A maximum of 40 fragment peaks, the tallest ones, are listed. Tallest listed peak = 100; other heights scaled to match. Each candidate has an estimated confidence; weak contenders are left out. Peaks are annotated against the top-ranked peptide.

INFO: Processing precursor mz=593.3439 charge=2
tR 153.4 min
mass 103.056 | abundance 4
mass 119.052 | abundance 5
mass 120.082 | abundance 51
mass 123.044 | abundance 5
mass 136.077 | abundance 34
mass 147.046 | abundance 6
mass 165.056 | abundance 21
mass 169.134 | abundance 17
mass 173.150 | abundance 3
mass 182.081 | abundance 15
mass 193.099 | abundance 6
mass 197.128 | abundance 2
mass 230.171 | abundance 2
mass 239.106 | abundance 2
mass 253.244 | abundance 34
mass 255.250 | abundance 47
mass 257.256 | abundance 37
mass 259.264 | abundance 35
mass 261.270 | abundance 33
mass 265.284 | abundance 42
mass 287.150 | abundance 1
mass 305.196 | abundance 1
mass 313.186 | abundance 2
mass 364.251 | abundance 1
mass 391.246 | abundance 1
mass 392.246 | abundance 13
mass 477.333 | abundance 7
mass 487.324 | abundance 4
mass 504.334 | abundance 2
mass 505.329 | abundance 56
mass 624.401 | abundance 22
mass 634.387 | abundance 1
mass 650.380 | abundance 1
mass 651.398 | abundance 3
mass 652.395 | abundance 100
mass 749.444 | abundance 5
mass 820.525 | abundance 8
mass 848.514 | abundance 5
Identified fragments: 182.081 y1+, 239.106 y2+, 392.246 b1+, 505.329 b2+, 652.395 b3+, 749.444 b4+, 848.514 b5+, 487.324 b2-H2O+, 634.387 b3-H2O+, 364.251 a1+, 477.333 a2+, 624.401 a3+, 820.525 a5+, 169.134 int. PV-CO, 197.128 int. PV, 120.082 imm(F), 136.077 imm(Y)
Likeliest peptide: [TMTpro]-SLFPVVGY - 99%
PTMs: a TMTpro tag on the N-terminus; Molecular formula: C52[13C]7H89N9[15N]2O14; Mass error: -2.8 ppm; Explained intensity: 54%; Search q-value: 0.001; Measured neutral mass: 1184.673 Da; Cleavage: one end was not made by the enzyme; Order not shown by the fragments: none

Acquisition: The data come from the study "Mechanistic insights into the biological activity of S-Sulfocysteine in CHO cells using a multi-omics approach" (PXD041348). Taxon: Cricetulus griseus. Recorded for this sample: run type: fraction series; strain: CHO-K1 GS; material: cells; extract: tryptic peptides, high pH reversed-phase fraction; fraction: fraction 4. Proteins were digested with trypsin. The peptides were measured on timsTOF Pro.